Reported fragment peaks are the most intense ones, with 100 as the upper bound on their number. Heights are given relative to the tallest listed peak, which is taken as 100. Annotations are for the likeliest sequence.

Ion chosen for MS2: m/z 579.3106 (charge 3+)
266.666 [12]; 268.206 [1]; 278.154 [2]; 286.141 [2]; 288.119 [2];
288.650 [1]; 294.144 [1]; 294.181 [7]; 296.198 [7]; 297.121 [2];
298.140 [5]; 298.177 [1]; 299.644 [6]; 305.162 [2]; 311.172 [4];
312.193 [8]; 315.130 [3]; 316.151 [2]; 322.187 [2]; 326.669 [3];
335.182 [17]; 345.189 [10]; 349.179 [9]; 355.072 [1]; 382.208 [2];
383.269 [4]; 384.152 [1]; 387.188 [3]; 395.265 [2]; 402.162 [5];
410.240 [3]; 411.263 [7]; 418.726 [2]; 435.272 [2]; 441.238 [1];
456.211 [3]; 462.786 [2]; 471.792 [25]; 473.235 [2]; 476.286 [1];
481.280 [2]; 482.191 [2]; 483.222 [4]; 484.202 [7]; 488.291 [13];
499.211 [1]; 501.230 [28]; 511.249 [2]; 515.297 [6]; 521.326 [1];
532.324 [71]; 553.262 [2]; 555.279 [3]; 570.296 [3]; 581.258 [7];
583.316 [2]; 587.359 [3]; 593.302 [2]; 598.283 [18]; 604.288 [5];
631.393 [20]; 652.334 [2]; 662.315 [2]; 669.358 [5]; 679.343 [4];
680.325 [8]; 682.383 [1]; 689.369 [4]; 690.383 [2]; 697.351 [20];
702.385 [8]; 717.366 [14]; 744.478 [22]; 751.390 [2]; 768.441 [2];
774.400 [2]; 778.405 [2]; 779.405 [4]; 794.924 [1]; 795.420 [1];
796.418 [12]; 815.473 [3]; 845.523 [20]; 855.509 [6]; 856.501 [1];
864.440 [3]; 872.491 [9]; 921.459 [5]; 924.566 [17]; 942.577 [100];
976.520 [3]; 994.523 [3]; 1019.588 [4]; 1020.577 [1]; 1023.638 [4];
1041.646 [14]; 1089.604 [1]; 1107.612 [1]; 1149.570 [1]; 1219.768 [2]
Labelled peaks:
717.366  b7
488.291  y4
872.491  y8
702.385  y6
294.181  y5^2+
921.459  b9
604.288  b6
689.369  a7
587.359  y5
864.440  b8
815.473  y7
278.154  y2
1149.570  b11
795.420  b15^2+
794.924  y15^2+
Call: FGGRDAIFGLDVPLMK (prob. 90%)
Mass error: -1.6 ppm; Intensity explained: 11%; Backbone bonds with an ion: 10 of 15; Residues the ladder does not order: G2-A6, P13-L14
Looks chimeric with: VSEANPVVPTLVPLFR [z=3] - b3 316.151, y2 322.187, b4 387.188, y3 435.272, b5 501.230, y4 532.324, b6 598.283, y5 631.393, b7 697.351, y6 744.478, b8 796.418, y7 845.523, y8 942.577, b10 994.523, y9 1041.646, b11 1107.612

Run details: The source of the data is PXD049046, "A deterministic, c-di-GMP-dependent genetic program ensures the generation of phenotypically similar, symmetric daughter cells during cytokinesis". Sample: Myxococcus xanthus. Digest: trypsin. Data were collected with HCD fragmentation on Orbitrap Exploris 480.